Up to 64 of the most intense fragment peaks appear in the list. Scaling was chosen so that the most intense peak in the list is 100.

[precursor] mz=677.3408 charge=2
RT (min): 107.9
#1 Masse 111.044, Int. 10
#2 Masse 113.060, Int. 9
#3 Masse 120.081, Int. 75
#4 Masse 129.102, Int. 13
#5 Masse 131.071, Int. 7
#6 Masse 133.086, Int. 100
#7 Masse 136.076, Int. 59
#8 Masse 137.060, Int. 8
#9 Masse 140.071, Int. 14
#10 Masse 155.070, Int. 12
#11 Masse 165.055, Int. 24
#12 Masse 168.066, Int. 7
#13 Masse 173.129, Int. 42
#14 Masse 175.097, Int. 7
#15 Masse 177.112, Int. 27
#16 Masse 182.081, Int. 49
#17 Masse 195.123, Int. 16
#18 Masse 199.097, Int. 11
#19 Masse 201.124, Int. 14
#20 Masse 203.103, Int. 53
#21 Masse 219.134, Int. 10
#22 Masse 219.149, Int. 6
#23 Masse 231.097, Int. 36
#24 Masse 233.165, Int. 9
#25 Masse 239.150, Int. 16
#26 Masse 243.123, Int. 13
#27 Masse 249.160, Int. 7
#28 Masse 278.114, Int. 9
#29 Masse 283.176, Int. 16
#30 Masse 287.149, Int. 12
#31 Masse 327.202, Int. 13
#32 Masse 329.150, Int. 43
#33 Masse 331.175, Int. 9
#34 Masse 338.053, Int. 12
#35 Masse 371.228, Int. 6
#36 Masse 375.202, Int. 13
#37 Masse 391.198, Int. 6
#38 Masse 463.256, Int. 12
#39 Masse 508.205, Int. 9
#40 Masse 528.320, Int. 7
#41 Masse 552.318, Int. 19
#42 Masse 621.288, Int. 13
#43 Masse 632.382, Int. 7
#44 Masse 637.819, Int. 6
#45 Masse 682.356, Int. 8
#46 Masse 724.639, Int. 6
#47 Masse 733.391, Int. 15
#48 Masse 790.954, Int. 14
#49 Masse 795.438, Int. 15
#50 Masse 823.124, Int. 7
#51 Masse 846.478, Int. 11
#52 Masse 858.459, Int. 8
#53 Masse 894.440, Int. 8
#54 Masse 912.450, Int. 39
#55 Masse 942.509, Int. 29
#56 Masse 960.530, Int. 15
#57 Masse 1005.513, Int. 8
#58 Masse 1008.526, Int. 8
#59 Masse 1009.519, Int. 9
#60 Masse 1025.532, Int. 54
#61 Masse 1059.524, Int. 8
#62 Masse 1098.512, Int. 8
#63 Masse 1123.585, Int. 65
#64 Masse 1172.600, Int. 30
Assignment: TEYNLKYLFY
Est. probability: 99%
Formula: C67H92N12O18 | Calculated mass: 1352.6653 Da | Source protein: Group 10 secretory phospholipase A2 (PLA2G10, O15496) | Residues: 143-152
Fragment assignments: {"120.081": "imm(F)", "136.076": "imm(Y)", "182.081": "y1", "203.103": "a2", "231.097": "b2", "278.114": "int(YN)", "329.150": "y2", "391.198": "int(YNL)", "508.205": "b4", "552.318": "int(KYLF)", "621.288": "b5", "733.391": "y5", "846.478": "y6", "894.440": "b7-H2O", "912.450": "b7", "960.530": "y7", "1025.532": "b8", "1123.585": "y8", "1172.600": "b9"}

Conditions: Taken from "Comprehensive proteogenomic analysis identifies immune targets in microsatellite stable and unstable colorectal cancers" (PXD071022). Organism(s): Homo sapiens. Experimental condition: material: primary tumor tissue (colon); clinical group: colorectal signet ring cell carcinoma; extract: HLA class I peptides (W6/32 immunoprecipitation). Keep in mind that nobody digested this sample with a protease before measuring it. MS used: Orbitrap Ascend.